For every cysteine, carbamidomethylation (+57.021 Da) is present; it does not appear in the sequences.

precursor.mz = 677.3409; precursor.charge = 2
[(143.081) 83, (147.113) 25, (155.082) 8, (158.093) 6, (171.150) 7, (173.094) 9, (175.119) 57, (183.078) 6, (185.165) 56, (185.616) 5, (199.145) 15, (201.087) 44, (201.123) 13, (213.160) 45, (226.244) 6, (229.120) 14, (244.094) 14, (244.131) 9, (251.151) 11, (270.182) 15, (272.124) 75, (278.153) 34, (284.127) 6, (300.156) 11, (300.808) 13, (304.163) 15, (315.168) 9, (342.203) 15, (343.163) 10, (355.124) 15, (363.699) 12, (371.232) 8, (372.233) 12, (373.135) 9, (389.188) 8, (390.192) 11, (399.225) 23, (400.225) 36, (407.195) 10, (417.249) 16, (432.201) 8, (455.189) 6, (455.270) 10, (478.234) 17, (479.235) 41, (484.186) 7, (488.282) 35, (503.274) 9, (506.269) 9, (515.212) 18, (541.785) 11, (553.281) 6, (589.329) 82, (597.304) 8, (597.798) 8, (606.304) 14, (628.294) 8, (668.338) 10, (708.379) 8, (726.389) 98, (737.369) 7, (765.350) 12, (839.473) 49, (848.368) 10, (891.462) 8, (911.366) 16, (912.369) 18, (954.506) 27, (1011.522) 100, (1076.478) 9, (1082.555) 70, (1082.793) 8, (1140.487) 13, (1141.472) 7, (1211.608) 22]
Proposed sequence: AAEAGDLHTALER (0.99)
Mods: none | Calculated mass: 1352.6684 Da | Species: Rattus norvegicus | Residues whose order the peaks leave open: none
Labelled peaks: b2 = 143.081; y1-NH3 = 158.093; y1 = 175.119; internal AE-H2O = 183.078; internal AE = 201.087; internal DL-CO = 201.123; internal DL = 229.120; internal AGD = 244.094; a3 = 244.131; internal LH = 251.151; b3 = 272.124; y2 = 304.163; a4 = 315.168; b4 = 343.163; y6^2+ = 363.699; internal EAGD = 373.135; y3-NH3 = 400.225; y3 = 417.249; y4 = 488.282; y9^2+ = 506.269; b6 = 515.212; y10^2+ = 541.785; y5 = 589.329; y11-H2O^2+ = 597.304; y11-NH3^2+ = 597.798; y11^2+ = 606.304; b7 = 628.294; precursor-H2O^2+ = 668.338; y6-H2O = 708.379; y6 = 726.389; b8 = 765.350; y7 = 839.473; y8 = 954.506; y9 = 1011.522; y10 = 1082.555; y11 = 1211.608

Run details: Source species: Rattus norvegicus. Sample conditions: strain: Sprague-Dawley; material: liver; treatment: disulfiram; dose: 100 mg/kg body weight; medium: standard diet; time: 12 weeks. Enzyme used for proteolysis: trypsin. The instrument was Q Exactive, and the fragmentation method was HCD.